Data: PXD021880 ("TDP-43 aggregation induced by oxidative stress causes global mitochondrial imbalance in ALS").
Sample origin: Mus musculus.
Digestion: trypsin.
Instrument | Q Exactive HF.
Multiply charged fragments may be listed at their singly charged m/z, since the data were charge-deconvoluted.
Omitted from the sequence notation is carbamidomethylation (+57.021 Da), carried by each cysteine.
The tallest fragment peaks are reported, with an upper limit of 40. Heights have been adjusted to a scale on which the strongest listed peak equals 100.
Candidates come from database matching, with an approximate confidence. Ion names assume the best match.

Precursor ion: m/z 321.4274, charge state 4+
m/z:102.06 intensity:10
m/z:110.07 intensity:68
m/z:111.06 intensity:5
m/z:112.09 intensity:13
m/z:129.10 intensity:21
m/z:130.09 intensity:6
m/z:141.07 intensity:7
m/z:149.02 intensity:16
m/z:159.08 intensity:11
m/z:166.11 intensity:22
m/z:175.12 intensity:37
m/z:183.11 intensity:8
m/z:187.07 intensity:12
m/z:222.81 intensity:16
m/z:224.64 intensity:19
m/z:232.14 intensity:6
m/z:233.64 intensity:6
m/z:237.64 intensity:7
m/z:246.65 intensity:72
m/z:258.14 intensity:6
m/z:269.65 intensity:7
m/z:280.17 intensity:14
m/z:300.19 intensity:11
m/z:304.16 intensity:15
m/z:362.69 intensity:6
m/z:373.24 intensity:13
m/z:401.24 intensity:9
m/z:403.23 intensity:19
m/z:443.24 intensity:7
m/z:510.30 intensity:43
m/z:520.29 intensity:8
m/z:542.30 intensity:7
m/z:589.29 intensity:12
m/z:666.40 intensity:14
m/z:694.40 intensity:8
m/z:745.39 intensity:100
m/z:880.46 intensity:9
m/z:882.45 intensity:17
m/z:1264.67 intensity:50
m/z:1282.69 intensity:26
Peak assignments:
175.12	y1
166.11	y2++
280.17	y4++
745.39	y6
882.45	y7
300.19	b2
401.24	b3
269.65	b4++
362.69	b6++
443.24	y3-NH3
542.30	y4-NH3
520.29	b4-H2O
102.06	a1
373.24	a3
1282.69	p
159.08	int(GE-CO)
187.07	int(GE)
110.07	imm(H)
112.09	imm(R-NH3)
Best candidate: EK[Trimethyl]THGEVERR
Conf.: 0.85
Formula: C53H91N19O18
Calculated mass: 1281.6789 Da
From protein: Transitional endoplasmic reticulum ATPase (Vcp, Q01853)
Residues: 314-323